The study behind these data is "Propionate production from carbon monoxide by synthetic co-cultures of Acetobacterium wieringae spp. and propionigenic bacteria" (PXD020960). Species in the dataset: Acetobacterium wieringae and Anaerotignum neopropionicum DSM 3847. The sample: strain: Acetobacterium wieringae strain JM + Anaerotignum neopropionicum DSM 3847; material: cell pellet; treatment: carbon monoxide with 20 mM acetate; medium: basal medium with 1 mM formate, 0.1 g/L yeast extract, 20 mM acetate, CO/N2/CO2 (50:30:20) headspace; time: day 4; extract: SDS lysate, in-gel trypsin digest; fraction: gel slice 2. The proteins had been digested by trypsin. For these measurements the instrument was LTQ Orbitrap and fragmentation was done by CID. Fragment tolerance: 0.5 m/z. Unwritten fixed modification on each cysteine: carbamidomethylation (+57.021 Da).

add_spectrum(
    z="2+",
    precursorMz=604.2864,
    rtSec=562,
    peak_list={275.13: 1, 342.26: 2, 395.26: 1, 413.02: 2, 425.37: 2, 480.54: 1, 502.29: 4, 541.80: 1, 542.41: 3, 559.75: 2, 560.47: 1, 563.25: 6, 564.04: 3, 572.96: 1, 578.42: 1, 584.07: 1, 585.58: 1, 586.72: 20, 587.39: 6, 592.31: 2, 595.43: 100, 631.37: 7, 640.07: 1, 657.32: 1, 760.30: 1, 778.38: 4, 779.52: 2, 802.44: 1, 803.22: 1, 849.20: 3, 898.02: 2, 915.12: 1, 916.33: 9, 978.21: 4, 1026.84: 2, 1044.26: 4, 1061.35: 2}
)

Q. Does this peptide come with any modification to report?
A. Modified: yes (oxidation on M5).

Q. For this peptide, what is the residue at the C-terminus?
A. K, lysine.

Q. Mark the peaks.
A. 502.29: y4, 631.37: y5, 778.38: y6, 849.20: y7, 978.21: y8, 916.33: b8-NH3, 1044.26: b9-NH3, 595.43: parent-H2O²⁺, 779.52: y6 M+1

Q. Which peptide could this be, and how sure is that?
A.
#1 QTEAM[Oxidation]ENLQK (confidence 99%)

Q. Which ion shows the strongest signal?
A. Identity of m/z 595.43: parent-H2O²⁺ - the whole peptide after loss of water.

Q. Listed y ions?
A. y4, y5, y6, y7 and y8.

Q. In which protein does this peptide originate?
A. Methyl-accepting chemotaxis protein 4 (mcp4_1, A0A136WIZ1, Anaerotignum neopropionicum), residues 318 to 327.

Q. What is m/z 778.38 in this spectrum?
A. At m/z 778.38: y6, corresponding to the last 6 residues (MENLQK), charge 1+.